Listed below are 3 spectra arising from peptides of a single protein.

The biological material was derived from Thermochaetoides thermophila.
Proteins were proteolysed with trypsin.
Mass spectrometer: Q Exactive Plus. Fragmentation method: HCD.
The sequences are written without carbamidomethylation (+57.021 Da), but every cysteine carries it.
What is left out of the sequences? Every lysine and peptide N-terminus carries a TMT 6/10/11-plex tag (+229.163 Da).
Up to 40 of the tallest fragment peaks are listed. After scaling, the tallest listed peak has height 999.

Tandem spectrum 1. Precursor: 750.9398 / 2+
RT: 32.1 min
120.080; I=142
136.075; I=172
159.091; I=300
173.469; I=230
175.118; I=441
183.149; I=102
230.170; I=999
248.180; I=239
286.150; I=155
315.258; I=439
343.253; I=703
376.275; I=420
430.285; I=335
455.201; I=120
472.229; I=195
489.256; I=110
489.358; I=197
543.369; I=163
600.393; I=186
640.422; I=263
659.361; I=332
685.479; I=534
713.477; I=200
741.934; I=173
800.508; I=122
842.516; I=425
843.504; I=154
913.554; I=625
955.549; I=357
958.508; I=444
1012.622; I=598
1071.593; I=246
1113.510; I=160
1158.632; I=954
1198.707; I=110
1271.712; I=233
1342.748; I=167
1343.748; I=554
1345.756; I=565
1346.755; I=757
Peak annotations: 159.091 is imm(W) | 175.118 is y1 | 230.170 is tag ion | 286.150 is y2-17 | 315.258 is a1 | 343.253 is b1 | 430.285 is b2 | 472.229 is y3-17 | 489.256 is y3 | 543.369 is b3 | 600.393 is b4 | 659.361 is y5 | 685.479 is a5 | 713.477 is b5 | 741.934 is parent-18^2+ | 842.516 is b6 | 913.554 is b7 | 958.508 is y8 | 1012.622 is b8 | 1071.593 is y9 | 1158.632 is y10 | 1198.707 is b9
Interpretation: LSLGLEAVWQR
How sure: 99%

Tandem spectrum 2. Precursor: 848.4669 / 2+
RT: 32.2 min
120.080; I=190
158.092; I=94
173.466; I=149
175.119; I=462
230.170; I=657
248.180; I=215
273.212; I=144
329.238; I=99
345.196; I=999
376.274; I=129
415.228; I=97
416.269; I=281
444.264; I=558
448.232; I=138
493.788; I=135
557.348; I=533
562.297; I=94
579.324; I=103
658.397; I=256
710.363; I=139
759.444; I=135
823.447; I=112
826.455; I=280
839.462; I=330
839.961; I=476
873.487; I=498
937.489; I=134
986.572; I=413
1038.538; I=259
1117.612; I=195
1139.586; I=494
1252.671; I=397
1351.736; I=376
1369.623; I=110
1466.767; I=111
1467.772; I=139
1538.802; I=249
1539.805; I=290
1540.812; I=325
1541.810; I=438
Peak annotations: 120.080 is imm(F) | 158.092 is y1-17 | 175.119 is y1 | 230.170 is tag ion | 345.196 is b1 | 415.228 is y4-17 | 416.269 is a2 | 444.264 is b2 | 557.348 is b3 | 562.297 is y5-17 | 579.324 is y5 | 658.397 is b4 | 710.363 is y6 | 759.444 is b5 | 823.447 is y7 | 839.462 is parent-18^2+ | 839.961 is parent-17^2+ | 873.487 is b6 | 937.489 is y8 | 986.572 is b7 | 1038.538 is y9 | 1117.612 is b8 | 1139.586 is y10 | 1252.671 is y11
Interpretation: DVLTTNLMFSGLR
How sure: 99%

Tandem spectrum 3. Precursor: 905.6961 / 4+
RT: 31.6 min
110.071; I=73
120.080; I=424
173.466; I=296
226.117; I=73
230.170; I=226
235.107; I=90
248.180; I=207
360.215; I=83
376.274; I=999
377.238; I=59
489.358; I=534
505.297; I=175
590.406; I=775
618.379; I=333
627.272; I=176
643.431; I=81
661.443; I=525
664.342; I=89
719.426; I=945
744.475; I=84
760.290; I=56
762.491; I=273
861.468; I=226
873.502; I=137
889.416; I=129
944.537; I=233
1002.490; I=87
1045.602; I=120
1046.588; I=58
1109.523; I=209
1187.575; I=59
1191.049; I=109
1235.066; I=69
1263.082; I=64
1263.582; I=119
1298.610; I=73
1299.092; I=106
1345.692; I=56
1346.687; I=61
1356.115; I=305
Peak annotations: 110.071 is imm(H) | 120.080 is imm(F) | 226.117 is int(PGA) | 230.170 is tag ion | 376.274 is y1 | 377.238 is b1 | 489.358 is y2 | 505.297 is b2 | 590.406 is y3 | 618.379 is b3 | 643.431 is y4-18 | 661.443 is y4 | 719.426 is b4 | 744.475 is y5-18 | 762.491 is y5 | 873.502 is b6 | 944.537 is b7 | 1109.523 is b18^2+ | 1191.049 is b19^2+ | 1263.082 is b21^2+ | 1263.582 is b21^2+ 13C | 1298.610 is b22^2+ | 1345.692 is b11 | 1346.687 is b11 13C | 1356.115 is b23^2+
Interpretation: FQITPGATGQDMAQFEHEYSGADFTATIK
How sure: 99%

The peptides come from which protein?
Translocase of outer membrane 40 kDa subunit (CTHT_0028620, G0S7S2, Chaetomium thermophilum).

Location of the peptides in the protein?
DVLTTNLMFSGLR (53-65), FQITPGATGQDMAQFEHEYSGADFTATIK (134-162), LSLGLEAVWQR (189-199).

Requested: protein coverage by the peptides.
53 of its 347 residues (15%).